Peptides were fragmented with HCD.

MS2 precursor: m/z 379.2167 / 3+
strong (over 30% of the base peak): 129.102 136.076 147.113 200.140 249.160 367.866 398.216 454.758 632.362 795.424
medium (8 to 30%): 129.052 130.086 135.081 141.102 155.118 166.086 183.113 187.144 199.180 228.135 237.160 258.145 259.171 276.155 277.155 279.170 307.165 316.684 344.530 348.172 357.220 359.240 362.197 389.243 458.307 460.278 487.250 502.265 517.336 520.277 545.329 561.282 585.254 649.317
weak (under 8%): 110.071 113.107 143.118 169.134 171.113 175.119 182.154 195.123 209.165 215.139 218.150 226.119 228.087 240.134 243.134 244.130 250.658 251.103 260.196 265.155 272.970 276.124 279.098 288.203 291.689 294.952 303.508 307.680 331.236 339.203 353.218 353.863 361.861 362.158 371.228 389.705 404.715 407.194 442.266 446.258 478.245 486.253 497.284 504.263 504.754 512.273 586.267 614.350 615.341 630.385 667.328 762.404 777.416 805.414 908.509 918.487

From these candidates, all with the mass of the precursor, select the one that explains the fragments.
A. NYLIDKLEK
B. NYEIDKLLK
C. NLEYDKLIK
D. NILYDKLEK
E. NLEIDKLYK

D fits best. Count the b and y ions that match: 8 for A, 3 for B, 6 for C, 13 for D and 4 for E.

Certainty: 0.99
Peak identities:
398.216	y6²⁺
200.140	a2
632.362	y5
136.076	Y immonium
795.424	y6
454.758	y7²⁺
129.102	y1-H2O
249.160	internal LY-CO
147.113	y1
389.243	y3
517.336	y4
316.684	y5²⁺
130.086	y1-NH3
258.145	y2-H2O
520.277	internal LYDK
276.155	y2
228.135	b2
259.171	y4²⁺
277.155	internal LY
486.253	internal DKLE
614.350	y5-H2O
215.139	internal LE-CO
908.509	y7
244.130	internal DK
303.508	y7³⁺
279.098	internal YD
195.123	y3²⁺
250.658	y4-NH3²⁺
407.194	internal YDK
389.705	y6-NH3²⁺
777.416	y6-H2O
243.134	internal LE
371.228	y3-H2O
251.103	internal YD-CO
307.680	y5-H2O²⁺
Apparently also in the isolation window: SRLM[Oxidation]GLEALK (3+), giving y2 260.196, y3 331.236, y4 460.278, b4 504.263, b5 561.282, y6 630.385